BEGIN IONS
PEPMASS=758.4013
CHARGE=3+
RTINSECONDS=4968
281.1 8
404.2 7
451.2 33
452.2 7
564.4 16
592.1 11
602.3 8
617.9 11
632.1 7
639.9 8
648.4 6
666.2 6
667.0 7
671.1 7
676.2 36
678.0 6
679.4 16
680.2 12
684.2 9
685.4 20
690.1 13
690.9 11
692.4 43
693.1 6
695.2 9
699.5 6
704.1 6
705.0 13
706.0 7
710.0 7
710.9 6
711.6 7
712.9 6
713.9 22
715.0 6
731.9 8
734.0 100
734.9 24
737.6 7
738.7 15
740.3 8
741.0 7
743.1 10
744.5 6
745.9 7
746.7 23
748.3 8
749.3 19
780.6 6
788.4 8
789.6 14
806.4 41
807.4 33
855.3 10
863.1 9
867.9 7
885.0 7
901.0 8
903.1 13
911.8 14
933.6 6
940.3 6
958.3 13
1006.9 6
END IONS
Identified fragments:
451.2	y1
564.4	y2
679.4	y3
602.3	y8^2+
648.4	b3
806.4	b5
684.2	b10^2+
734.0	b11^2+
855.3	b13^2+
911.8	b14^2+
788.4	b5-18
592.1	b9-98^2+
749.3	b12-98^2+
863.1	b14-98^2+
452.2	y1 isotope
Putative peptide: [TMTpro]-DIDASPS[Phospho]PLSVQDLK[TMTpro], probability 70% or [TMTpro]-DIDAS[Phospho]PSPLSVQDLK[TMTpro], probability 20% or [TMTpro]-DIDASPSPLS[Phospho]VQDLK[TMTpro], probability 10%
Source protein: SURP and G-patch domain-containing protein 1 (Sugp1, Q8CH02)
Protein positions: 403-417

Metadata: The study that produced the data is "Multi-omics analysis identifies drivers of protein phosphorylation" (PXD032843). Sample origin: Mus musculus. Sample conditions: strain: Collaborative Cross strains (mixed in multiplex); material: kidney; treatment: fasted 6 hours; extract: Fe-NTA phosphopeptide enrichment; multiplexed samples: male and female mice of 58 Collaborative Cross strains plus pooled reference. For digestion, trypsin was used. Which fragmentation method? CID. Fragment masses are of low resolution, good to about 0.5 m/z.